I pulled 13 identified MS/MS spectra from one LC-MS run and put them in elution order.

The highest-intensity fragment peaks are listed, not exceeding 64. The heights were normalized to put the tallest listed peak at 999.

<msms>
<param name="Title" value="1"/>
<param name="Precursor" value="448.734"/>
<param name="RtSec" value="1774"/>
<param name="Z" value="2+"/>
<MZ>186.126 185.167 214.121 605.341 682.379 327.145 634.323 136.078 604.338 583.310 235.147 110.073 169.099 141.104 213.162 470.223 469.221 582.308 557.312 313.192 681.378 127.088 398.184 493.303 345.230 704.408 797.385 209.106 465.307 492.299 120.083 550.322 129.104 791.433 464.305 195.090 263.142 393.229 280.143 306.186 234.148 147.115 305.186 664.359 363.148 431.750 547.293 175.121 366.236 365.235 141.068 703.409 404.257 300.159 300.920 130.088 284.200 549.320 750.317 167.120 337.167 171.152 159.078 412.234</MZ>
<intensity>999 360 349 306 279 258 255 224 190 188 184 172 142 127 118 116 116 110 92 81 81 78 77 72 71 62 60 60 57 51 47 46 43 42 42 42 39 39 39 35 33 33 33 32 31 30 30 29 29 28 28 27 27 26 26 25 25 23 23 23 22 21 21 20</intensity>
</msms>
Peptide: VYSSDLGR (highly likely)
Mods: none | Bond coverage: 5 of 7 | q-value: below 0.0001
Peak assignments: y1 +R (175.12); y3 +LG (345.23); y5 +SD (547.29); y6 +S (634.32); y7 +Y (797.39); b2 +VY (263.14); a2 (235.15); immonium Y (136.08)

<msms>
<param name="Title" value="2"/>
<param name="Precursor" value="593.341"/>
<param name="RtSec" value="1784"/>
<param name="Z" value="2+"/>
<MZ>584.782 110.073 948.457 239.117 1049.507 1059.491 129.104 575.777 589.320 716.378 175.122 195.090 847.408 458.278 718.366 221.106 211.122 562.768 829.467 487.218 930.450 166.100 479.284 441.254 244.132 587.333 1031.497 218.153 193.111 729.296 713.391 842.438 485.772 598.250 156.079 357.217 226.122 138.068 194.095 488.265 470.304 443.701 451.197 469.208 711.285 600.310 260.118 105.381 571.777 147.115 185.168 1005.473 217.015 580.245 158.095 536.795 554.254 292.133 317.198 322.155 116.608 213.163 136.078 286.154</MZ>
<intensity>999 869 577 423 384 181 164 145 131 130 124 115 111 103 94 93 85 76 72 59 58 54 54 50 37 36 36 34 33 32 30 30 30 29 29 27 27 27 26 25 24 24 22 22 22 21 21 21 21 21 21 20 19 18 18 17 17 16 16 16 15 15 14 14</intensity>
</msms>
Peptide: IDKIEVQNAR (highly likely)
Mods: none | Bond coverage: 7 of 9 | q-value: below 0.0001
Peak assignments: y1 +R (175.12); y4 +QNA (488.27); y5 +V (587.33); y6 +E (716.38); y7 +I (829.47); y8^2 +K (479.28); y9^2 +D (536.80); b3 +IDK (357.22); b4 +I (470.30); y1-NH3 (158.10)
Probably co-isolated: HTTEEMPSVR (2+), giving b2 (239.12); y4 (458.28); b4 (469.21); y5 (589.32); y6 (718.37); b6 (729.30); y7 (847.41); y8 (948.46); y9 (1049.51)

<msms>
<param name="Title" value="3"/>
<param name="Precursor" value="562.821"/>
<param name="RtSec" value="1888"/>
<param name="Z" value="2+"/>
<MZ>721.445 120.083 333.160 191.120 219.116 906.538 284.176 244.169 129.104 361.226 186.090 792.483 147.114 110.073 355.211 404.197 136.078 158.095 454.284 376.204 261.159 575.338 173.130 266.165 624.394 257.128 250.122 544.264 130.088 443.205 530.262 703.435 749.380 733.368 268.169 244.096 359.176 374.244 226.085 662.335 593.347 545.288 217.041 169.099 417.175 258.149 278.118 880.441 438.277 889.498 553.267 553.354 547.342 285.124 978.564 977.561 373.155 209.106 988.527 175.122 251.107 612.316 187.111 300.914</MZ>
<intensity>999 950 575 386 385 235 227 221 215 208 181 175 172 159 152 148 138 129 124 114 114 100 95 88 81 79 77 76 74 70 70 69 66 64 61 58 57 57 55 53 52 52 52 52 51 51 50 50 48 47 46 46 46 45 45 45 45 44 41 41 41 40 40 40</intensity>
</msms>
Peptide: FANAPAVVAHK (almost certain)
Mods: none | Bond coverage: 10 of 10 | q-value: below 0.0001
Peak assignments: y1 +K (147.11); y2 +H (284.18); y3 +A (355.21); y4 +V (454.28); y5 +V (553.35); y6 +A (624.39); y7 +P (721.45); y7^2 (361.23); y8 +A (792.48); y10 +AN (977.56); b2 +FA (219.12); b3 +N (333.16); b4 +A (404.20); y1-H2O (129.10); y1-NH3 (130.09); y2-H2O (266.17); y9-NH3 (889.50); a2 (191.12); a4 (376.20); internal AN-CO (158.10); internal AP (169.10); internal AN (186.09); internal AH (209.11); internal ANA (257.13); internal PAV (268.17); internal PAVVA (438.28); internal PAVVAH (575.34); immonium H (110.07); immonium F (120.08); y10+i (978.56)

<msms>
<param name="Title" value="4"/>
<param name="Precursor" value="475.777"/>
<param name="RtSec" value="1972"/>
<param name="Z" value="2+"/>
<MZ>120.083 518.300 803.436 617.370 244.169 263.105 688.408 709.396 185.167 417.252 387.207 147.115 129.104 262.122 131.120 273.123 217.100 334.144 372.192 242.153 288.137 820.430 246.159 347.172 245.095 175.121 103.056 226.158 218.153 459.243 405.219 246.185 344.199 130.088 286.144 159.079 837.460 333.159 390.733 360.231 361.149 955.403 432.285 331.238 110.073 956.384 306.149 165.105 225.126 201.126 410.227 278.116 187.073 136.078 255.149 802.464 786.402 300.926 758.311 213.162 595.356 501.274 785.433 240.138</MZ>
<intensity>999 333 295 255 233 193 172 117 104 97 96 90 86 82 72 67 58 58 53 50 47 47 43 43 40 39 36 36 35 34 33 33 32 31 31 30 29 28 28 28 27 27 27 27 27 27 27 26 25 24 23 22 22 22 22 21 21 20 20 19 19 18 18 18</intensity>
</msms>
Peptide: LQNYTIAK (highly likely)
Mods: none | Bond coverage: 7 of 7 | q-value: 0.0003
Peak assignments: y1 +K (147.12); y2 +A (218.15); y3 +I (331.24); y4 +T (432.29); y5 +Y (595.36); y6 +N (709.40); y7 +Q (837.46); b2 +LQ (242.15); y1-H2O (129.10); y1-NH3 (130.09); y2-NH3 (201.13); y7-NH3 (820.43); y7-H2O^2 (410.23); b2-NH3 (225.13); immonium Y (136.08)
Probably co-isolated: FNAVTGNVK (2+), giving y2 (246.19); b2 (262.12); b3 (333.16); y3 (360.23); y4 (417.25); y5 (518.30); y6 (617.37); y7 (688.41)

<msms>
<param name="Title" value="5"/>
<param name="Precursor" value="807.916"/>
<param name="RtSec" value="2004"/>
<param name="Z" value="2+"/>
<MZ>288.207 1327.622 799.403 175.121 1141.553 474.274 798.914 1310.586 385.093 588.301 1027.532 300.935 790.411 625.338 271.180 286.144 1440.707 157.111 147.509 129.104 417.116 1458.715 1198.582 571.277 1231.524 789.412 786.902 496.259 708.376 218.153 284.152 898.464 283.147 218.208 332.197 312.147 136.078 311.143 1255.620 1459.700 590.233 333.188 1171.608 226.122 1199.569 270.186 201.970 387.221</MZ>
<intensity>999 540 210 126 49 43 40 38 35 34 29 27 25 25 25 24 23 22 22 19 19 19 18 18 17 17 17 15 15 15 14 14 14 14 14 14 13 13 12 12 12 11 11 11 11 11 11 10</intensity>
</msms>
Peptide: RVMSNPNVNEADIR (almost certain)
Mods: none | Bond coverage: 8 of 13 | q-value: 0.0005
Peak assignments: y1 +R (175.12); y2 +I (288.21); y4 +AD (474.27); y9 (1027.53); y13 (1458.72); b3 +RVM (387.22); b5 +SN (588.30); b7 +PN (799.40); b8 +V (898.46); b10 +NE (1141.55); b10^2 (571.28); b12 +AD (1327.62); b13 +I (1440.71); y1-H2O (157.11); y2-NH3 (271.18); b12-NH3 (1310.59); parent-H2O^2 (798.91)

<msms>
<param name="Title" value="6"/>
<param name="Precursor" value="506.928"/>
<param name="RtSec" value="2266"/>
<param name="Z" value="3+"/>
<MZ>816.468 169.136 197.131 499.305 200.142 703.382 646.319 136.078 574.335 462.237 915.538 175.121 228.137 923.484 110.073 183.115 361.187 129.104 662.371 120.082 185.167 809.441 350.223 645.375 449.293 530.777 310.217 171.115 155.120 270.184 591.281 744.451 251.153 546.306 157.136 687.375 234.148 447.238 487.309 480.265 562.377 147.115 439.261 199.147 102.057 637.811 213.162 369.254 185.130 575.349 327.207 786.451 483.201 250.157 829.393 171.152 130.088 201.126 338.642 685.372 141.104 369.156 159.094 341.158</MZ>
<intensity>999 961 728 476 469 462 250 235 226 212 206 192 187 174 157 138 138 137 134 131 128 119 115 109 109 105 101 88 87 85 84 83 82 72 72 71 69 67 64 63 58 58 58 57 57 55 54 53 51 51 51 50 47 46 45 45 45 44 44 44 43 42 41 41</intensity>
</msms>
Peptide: NLSGSHNFYPQVR (almost certain)
Mods: none | Bond coverage: 7 of 12 | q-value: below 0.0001
Peak assignments: y1 +R (175.12); y4 +PQV (499.31); y4^2 (250.16); y5 +Y (662.37); y6 +F (809.44); y7 +N (923.48); y8^2 +H (530.78); y11^2 +SGS (646.32); b2 +NL (228.14); y11-NH3^2 (637.81); a2 (200.14); internal SGSH (369.16); immonium H (110.07); immonium F (120.08); immonium Y (136.08)
Probably co-isolated: PVIESAIQR (2+), giving b2 (197.13); b3 (310.22); b4 (439.26); y4 (487.31); y5 (574.34); y6 (703.38); y7 (816.47); y8 (915.54)

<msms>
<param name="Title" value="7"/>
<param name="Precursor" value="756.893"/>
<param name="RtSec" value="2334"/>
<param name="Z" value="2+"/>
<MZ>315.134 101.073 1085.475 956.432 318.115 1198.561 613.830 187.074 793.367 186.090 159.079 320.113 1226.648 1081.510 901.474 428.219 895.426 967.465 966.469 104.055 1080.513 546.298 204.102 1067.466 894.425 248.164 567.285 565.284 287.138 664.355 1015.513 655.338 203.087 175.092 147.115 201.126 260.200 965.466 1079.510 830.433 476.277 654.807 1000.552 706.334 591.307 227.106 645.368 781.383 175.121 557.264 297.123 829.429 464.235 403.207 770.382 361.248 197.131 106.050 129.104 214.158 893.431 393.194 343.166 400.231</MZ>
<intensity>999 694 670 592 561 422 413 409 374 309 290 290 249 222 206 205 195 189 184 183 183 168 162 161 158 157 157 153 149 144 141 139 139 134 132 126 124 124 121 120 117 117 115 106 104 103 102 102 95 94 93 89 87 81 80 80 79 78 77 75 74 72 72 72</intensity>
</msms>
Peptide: ANTPEVQQVGNDLK (almost certain)
Mods: none | Bond coverage: 8 of 13 | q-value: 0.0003
Peak assignments: y1 +K (147.12); y2 +L (260.20); y5 +GND (546.30); y6 +V (645.37); y8 +QQ (901.47); y9 +V (1000.55); y11 +PE (1226.65); y11^2 (613.83); y12^2 +T (664.36); b2 +AN (186.09); b3 +T (287.14); y1-H2O (129.10); immonium Q (101.07)
Probably co-isolated: DAQIEYSDDDITK (2+), giving b2 (187.07); y2 (248.16); b3 (315.13); y3 (361.25); b4 (428.22); y4 (476.28); b5 (557.26); y5 (591.31); y6 (706.33); y7 (793.37); y8 (956.43); y9 (1085.48); y10 (1198.56)

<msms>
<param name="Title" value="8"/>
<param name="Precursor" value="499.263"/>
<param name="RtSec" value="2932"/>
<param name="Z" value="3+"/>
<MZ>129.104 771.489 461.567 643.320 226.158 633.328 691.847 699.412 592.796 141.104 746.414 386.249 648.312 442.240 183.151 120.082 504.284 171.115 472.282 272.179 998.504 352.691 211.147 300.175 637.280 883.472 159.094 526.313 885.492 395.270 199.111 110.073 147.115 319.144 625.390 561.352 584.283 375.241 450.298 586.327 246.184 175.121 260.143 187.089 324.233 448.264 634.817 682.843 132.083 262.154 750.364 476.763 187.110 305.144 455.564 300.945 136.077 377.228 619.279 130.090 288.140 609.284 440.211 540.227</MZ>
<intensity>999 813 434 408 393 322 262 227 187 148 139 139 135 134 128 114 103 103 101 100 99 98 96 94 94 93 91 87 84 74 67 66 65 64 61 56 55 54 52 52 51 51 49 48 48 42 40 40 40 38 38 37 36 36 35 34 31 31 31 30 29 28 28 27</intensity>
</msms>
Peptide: LPTWDHIEELSR (almost certain)
Mods: none | Bond coverage: 11 of 11 | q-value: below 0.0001
Peak assignments: y1 +R (175.12); y2 +S (262.15); y3 +L (375.24); y4 +E (504.28); y5 +E (633.33); y6 +I (746.41); y7 +H (883.47); y7^2 (442.24); y8 +D (998.50); y9^2 +W (592.80); y10^2 +T (643.32); y11^2 +P (691.85); y11^3 (461.57); b2 +LP (211.15); b6 (750.36); y9-NH3^2 (584.28); y11-H2O^2 (682.84); a2 (183.15); internal TWDH (540.23); internal PTWDH (637.28); immonium H (110.07); immonium W (159.09)
Probably co-isolated: LWLNPEVK (2+), giving y1 (147.12); y2 (246.18); b2 (300.18); y4 (472.28); y5 (586.33); y6 (699.41); y7 (885.49)

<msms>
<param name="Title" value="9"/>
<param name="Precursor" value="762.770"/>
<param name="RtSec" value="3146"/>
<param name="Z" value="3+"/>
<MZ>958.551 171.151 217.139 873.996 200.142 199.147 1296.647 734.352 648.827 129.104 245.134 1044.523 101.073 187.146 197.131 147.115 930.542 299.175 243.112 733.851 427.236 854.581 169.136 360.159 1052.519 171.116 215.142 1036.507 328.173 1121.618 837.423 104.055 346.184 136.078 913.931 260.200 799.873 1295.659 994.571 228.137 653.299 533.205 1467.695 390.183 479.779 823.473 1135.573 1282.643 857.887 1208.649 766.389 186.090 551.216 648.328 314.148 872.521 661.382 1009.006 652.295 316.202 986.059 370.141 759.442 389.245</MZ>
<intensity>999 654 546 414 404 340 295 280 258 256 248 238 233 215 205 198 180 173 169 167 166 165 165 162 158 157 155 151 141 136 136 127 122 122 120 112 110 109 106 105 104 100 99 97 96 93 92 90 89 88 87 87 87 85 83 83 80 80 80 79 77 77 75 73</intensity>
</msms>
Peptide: LGQQITQDYAGEKPVVLSVLK (highly likely)
Mods: none | Bond coverage: 9 of 20 | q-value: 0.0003
Peak assignments: y1 +K (147.12); y2 +L (260.20); y8 (854.58); y14^2 (759.44); y15^2 +Q (823.47); y16^2 +T (874.00); y17^2 +I (930.54); y18^2 +Q (994.57); b2 +LG (171.12); b3 +Q (299.18); b4 +Q (427.24); y1-H2O (129.10); y4-NH3^2 (215.14); y18-NH3^2 (986.06); immonium Q (101.07); immonium Y (136.08)

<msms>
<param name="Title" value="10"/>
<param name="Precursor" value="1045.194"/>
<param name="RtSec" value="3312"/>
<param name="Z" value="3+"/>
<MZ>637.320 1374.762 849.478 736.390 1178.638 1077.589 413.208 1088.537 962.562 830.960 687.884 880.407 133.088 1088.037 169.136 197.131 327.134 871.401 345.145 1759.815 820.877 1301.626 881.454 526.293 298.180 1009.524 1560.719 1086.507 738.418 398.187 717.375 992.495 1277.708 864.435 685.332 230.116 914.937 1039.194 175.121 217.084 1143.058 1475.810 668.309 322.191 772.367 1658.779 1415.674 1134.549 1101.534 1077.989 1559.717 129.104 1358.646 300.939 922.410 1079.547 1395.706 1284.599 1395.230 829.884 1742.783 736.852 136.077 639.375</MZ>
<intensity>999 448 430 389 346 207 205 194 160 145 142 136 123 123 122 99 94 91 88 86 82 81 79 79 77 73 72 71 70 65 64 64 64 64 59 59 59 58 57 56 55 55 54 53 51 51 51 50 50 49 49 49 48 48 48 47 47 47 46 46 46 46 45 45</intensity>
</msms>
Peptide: QTDPSRPVQYEGGGADTPVTDIIVPMYAR (almost certain)
Mods: none | Bond coverage: 20 of 28 | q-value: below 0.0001
Peak assignments: y1 +R (175.12); y5 (637.32); y6 +V (736.39); y7 +I (849.48); y8 +I (962.56); y9 +D (1077.59); y10 +T (1178.64); y11 +V (1277.71); y12 +P (1374.76); y12^2 (687.88); y13 +T (1475.81); b2 +QT (230.12); b3 +D (345.15); b6 +PSR (685.33); b8 +PV (881.45); b9 +Q (1009.52); b11 +YE (1301.63); b12 +G (1358.65); b13 +G (1415.67); b14^2 +G (736.85); b15^2 +A (772.37); b16^2 +D (829.88); b17 +T (1759.82); b17^2 (880.41); b21^2 (1086.51); b22^2 +I (1143.06); b3-H2O (327.13); b6-NH3 (668.31); b8-NH3 (864.44); b9-NH3 (992.50); b11-NH3 (1284.60); b16-H2O^2 (820.88); b17-NH3 (1742.78); b17-H2O^2 (871.40); b21-NH3^2 (1077.99); parent-H2O^3 (1039.19); internal PV-CO (169.14); internal PV (197.13); internal TD (217.08); internal TPV (298.18); internal DTPV (413.21); internal PVTDI (526.29); internal PVTDII (639.38); immonium Y (136.08)

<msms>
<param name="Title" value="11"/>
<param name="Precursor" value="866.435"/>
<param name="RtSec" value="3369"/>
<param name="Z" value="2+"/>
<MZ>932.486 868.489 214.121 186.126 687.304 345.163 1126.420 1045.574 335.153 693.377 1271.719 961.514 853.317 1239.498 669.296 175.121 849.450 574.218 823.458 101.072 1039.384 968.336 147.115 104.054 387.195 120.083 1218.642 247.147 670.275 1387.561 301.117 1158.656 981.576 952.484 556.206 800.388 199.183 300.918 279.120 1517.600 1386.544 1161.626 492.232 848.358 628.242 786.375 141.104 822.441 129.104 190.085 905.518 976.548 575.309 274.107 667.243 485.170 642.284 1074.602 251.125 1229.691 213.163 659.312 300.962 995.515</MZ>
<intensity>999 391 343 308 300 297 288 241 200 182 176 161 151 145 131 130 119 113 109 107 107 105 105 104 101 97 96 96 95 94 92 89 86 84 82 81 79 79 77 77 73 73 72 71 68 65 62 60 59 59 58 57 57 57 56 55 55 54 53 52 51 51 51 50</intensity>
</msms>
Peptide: DGQSDALIPM[Oxidation]IDDVVK (highly likely)
Mods: oxidation on M10 | Bond coverage: 7 of 15 | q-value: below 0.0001
Peak assignments: y1 +K (147.12); y5 (575.31); y8 +PM[Oxidation]I (932.49); y9 +I (1045.57); y10 +L (1158.66); y11 +A (1229.69); b3 +DGQ (301.12); b6 +SDA (574.22); b7 +L (687.30); b8 +I (800.39); y1-H2O (129.10); y8-CH4SO (868.49); y9-CH4SO (981.58); b5-H2O (485.17); b6-H2O (556.21); b7-H2O (669.30); b7-NH3 (670.28); a7 (659.31); internal SDA (274.11); immonium Q (101.07); immonium M (104.05)

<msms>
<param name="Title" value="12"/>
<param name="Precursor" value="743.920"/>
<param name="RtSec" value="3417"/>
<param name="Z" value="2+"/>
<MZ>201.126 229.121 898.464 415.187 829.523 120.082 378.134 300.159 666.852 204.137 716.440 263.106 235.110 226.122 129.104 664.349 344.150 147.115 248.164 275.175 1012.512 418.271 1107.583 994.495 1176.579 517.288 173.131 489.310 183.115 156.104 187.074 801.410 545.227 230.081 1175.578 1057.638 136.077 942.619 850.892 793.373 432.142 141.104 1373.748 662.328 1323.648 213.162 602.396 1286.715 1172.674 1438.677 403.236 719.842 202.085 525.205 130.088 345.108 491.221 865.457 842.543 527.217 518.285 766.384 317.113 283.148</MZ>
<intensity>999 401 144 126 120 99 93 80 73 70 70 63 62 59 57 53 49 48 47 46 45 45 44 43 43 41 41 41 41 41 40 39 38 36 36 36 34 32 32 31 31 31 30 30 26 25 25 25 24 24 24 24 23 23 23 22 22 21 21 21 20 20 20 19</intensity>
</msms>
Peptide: ISNDDILNLAGITK (almost certain)
Mods: none | Bond coverage: 12 of 13 | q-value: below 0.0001
Peak assignments: y1 +K (147.12); y2 +T (248.16); y4 +GI (418.27); y5 +A (489.31); y6 +L (602.40); y7 +N (716.44); y8 +L (829.52); y9 +I (942.62); y10 +D (1057.64); y11 +D (1172.67); y12 +N (1286.72); y13 +S (1373.75); b2 +IS (201.13); b5 +NDD (545.23); y1-H2O (129.10); y1-NH3 (130.09); b2-H2O (183.12); b5-H2O (527.22); a2 (173.13); internal SN (202.09); internal ND (230.08); internal SND (317.11); internal DDI (344.15); internal NDD (345.11); internal SNDD (432.14)
Probably co-isolated: DIADIDFDFYNPHFNQAGK (3+), giving y2 (204.14); b2 (229.12); y3 (275.18); b3 (300.16); y4 (403.24); b4 (415.19); y6 (664.35); y7 (801.41); y8 (898.46); y9 (1012.51); y10 (1175.58)

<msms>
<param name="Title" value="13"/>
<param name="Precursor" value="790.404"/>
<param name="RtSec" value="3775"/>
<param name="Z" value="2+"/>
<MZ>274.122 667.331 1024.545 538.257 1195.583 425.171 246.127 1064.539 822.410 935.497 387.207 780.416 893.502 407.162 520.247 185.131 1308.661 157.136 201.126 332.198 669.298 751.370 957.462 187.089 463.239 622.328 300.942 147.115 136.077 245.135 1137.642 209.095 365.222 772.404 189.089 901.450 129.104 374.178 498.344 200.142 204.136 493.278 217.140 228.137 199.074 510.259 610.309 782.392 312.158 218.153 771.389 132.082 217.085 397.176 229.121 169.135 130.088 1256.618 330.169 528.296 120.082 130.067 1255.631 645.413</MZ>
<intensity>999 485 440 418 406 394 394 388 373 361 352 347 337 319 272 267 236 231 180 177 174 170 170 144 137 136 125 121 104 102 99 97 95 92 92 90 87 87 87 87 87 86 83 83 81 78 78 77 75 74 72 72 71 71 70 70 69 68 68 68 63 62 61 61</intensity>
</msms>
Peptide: EPDTLMLIGFMGAGK (almost certain)
Mods: none | Bond coverage: 9 of 14 | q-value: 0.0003
Peak assignments: y1 +K (147.12); y2 +G (204.14); y4 +GA (332.20); y5 +M (463.24); y6 +F (610.31); y7 +G (667.33); y8 +I (780.42); y9 +L (893.50); y10 +M (1024.55); y1-H2O (129.10); y1-NH3 (130.09); b2-H2O (209.10); b4-H2O (425.17); b5-H2O (538.26); b6-H2O (669.30); b7-H2O (782.39); internal DTL-H2O (312.16); internal DTL (330.17); immonium F (120.08)
Probably co-isolated: SWLMELAEEQFAK (2+), giving y2 (218.15); b2 (274.12); y3 (365.22); b3 (387.21); y5 (622.33); y6 (751.37); y7 (822.41); y8 (935.50); y9 (1064.54); y10 (1195.58); y11 (1308.66)

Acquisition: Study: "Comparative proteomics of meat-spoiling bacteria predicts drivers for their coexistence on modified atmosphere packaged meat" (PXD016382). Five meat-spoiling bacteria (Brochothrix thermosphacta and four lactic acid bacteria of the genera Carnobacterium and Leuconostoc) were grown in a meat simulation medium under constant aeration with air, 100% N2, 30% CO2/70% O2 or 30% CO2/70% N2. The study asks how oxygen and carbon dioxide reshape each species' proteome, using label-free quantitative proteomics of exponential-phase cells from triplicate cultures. Sample details: material: bacterial cells; medium: meat simulation medium; time: exponential growth phase. Peptides were produced with trypsin as the protease. For these measurements the instrument was Q Exactive HF-X and fragmentation was done by HCD.